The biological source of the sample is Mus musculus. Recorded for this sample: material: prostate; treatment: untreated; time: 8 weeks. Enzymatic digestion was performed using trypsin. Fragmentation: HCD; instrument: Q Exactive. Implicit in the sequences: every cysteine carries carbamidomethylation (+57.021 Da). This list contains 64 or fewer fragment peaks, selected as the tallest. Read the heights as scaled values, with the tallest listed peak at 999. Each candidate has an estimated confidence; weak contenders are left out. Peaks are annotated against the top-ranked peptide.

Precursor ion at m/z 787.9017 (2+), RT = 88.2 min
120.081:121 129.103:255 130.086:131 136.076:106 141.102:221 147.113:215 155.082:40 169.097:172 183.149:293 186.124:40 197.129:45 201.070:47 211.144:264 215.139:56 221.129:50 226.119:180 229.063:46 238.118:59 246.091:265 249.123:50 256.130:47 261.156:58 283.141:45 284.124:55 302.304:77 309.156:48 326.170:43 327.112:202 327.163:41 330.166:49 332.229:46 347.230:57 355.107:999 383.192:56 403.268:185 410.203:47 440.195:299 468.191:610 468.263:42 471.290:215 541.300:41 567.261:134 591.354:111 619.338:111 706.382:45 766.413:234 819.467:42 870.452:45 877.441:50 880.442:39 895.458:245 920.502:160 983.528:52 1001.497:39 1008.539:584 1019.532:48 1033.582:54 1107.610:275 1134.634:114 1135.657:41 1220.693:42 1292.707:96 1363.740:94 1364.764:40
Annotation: 120.081 -> Imm-F; 129.103 -> y1-18; 130.086 -> y1-17; 147.113 -> y1; 183.149 -> internal-PL-28; 186.124 -> internal-GK; 211.144 -> internal-PL; 221.129 -> internal-FT-28; 249.123 -> internal-FT; 327.112 -> a3; 332.229 -> y3; 355.107 -> b3; 403.268 -> y4; 440.195 -> a4; 468.191 -> b4; 567.261 -> b5; 619.338 -> y6; 766.413 -> y7; 877.441 -> y8-18; 895.458 -> y8; 1008.539 -> y9; 1107.610 -> y10; 1220.693 -> y11
Suggested sequence: CN(-17.03)PLVLEFTDAGKK, likely